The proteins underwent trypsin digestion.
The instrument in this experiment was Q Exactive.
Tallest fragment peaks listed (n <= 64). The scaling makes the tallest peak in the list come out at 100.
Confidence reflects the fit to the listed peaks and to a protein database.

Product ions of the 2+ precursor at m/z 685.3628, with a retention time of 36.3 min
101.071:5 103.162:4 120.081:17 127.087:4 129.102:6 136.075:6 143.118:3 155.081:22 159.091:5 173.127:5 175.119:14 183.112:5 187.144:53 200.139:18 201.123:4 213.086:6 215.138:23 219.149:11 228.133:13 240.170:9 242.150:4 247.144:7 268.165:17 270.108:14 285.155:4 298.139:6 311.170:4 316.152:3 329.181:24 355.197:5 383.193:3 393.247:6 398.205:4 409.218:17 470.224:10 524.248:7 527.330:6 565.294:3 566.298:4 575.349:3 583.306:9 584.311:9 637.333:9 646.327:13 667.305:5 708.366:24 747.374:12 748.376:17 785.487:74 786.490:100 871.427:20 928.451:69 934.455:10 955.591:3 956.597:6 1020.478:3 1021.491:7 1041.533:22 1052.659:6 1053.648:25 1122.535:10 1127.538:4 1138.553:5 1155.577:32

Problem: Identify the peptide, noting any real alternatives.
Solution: TLNLGYALDYAR (confidence 99%)

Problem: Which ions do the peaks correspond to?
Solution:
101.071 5 none
103.162 4 none
120.081 17 none
127.087 4 none
129.102 6 none
136.075 6 imm Y
143.118 3 none
155.081 22 none
159.091 5 none
173.127 5 none
175.119 14 y1
183.112 5 none
187.144 53 a2
200.139 18 none
201.123 4 none
213.086 6 none
215.138 23 b2
219.149 11 none
228.133 13 none
240.170 9 none
242.150 4 none
247.144 7 none
268.165 17 none
270.108 14 none
285.155 4 internal-NLG
298.139 6 none
311.170 4 b3-18
316.152 3 none
329.181 24 b3
355.197 5 none
383.193 3 none
393.247 6 none
398.205 4 none
409.218 17 y3
470.224 10 none
524.248 7 y4
527.330 6 none
565.294 3 none
566.298 4 none
575.349 3 none
583.306 9 none
584.311 9 none
637.333 9 y5
646.327 13 none
667.305 5 none
708.366 24 y6
747.374 12 none
748.376 17 none
785.487 74 none
786.490 100 none
871.427 20 y7
928.451 69 y8
934.455 10 none
955.591 3 none
956.597 6 none
1020.478 3 none
1021.491 7 none
1041.533 22 y9
1052.659 6 none
1053.648 25 none
1122.535 10 none
1127.538 4 none
1138.553 5 y10-17
1155.577 32 y10
Likely also present: LSDPGIPITVLSR, charge 2, m/z 684.40; its peaks: b2 201.123, b3 316.152, b5 470.224, y5 575.349, b6 583.306, y7 785.487, y9 955.591